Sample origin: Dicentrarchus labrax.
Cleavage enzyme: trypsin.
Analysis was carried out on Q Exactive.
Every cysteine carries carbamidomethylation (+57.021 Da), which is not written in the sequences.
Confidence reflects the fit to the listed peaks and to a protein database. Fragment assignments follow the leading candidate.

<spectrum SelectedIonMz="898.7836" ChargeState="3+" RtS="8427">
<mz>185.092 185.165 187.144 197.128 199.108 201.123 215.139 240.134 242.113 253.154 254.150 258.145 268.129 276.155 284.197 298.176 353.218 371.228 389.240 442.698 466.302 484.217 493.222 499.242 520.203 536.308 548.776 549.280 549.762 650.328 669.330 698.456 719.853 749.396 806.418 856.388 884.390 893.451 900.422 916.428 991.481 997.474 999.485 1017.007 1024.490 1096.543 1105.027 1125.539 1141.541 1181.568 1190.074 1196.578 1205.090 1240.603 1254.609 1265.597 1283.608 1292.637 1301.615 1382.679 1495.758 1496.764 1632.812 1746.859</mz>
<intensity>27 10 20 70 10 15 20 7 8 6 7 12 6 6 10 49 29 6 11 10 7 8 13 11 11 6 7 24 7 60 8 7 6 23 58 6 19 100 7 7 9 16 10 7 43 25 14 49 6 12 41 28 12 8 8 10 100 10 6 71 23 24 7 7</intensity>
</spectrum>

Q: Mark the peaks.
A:
m/z 549.280: y4
m/z 650.328: y5
m/z 749.396: y6
m/z 806.418: y7
m/z 893.451: y8
m/z 1024.490: y9
m/z 1125.539: y10
m/z 1196.578: y11
m/z 1283.608: y12
m/z 1382.679: y13
m/z 1495.758: y14
m/z 1632.812: y15
m/z 1746.859: y16
m/z 1141.541: y21^2+
m/z 1190.074: y22^2+
m/z 1240.603: y23^2+
m/z 215.139: b2
m/z 1265.597: y12-18
m/z 197.128: b2-18
m/z 298.176: b3-18
m/z 187.144: a2
m/z 185.092: internal PS
m/z 199.108: internal TP
m/z 201.123: internal VT
m/z 240.134: internal VSA-18
m/z 258.145: internal VSA
m/z 371.228: internal LVSA
m/z 520.203: internal PSYGD
m/z 1496.764: y14 isotope

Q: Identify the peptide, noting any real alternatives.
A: LTTPSYGDLNHLVSATMSGVTTCLR
Est. probability: 0.99

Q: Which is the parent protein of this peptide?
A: Tubulin beta chain (tubb2b, A0A8P4FVI1), residues 217 to 241.